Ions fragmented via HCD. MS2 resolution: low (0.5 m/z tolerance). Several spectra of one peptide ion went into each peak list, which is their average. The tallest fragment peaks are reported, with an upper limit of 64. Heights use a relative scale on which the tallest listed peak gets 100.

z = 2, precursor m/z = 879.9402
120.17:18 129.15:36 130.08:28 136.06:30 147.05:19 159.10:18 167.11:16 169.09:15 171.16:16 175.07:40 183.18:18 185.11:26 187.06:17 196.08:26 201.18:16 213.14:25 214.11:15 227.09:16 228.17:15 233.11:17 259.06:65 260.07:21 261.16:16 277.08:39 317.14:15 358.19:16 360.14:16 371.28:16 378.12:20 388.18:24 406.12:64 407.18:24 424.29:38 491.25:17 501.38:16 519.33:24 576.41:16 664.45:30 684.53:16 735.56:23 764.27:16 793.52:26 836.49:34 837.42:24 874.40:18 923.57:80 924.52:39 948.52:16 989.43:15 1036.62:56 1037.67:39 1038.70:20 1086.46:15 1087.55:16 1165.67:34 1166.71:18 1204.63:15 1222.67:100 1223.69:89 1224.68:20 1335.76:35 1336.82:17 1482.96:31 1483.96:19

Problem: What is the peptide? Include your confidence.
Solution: EM[+15.9949]FLGELSTAYLAAAR (99%)

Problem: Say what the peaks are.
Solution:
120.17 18 immonium F
129.15 36 none
130.08 28 none
136.06 30 immonium Y
147.05 19 none
159.10 18 none
167.11 16 none
169.09 15 none
171.16 16 none
175.07 40 y1
183.18 18 none
185.11 26 none
187.06 17 none
196.08 26 none
201.18 16 none
213.14 25 none
214.11 15 none
227.09 16 none
228.17 15 none
233.11 17 none
259.06 65 b2-H2O
260.07 21 none
261.16 16 none
277.08 39 b2
317.14 15 y3
358.19 16 none
360.14 16 none
371.28 16 y4-NH3
378.12 20 none
388.18 24 y4
406.12 64 b3-H2O
407.18 24 b3-H2O 13C
424.29 38 b3
491.25 17 none
501.38 16 y5
519.33 24 none
576.41 16 b5-H2O
664.45 30 y6
684.53 16 none
735.56 23 y7
764.27 16 none
793.52 26 none
836.49 34 y8
837.42 24 y8 13C
874.40 18 none
923.57 80 y9
924.52 39 y9 13C
948.52 16 none
989.43 15 none
1036.62 56 y10
1037.67 39 y10 13C
1038.70 20 none
1086.46 15 none
1087.55 16 none
1165.67 34 y11
1166.71 18 y11 13C
1204.63 15 y12-H2O
1222.67 100 y12
1223.69 89 y12 13C
1224.68 20 none
1335.76 35 y13
1336.82 17 y13 13C
1482.96 31 y14
1483.96 19 y14 13C

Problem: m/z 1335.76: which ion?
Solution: Identity of m/z 1335.76: y13 - the last 13 residues (LGELSTAYLAAAR), charge 1+.

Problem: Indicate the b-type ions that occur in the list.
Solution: b2 and b3.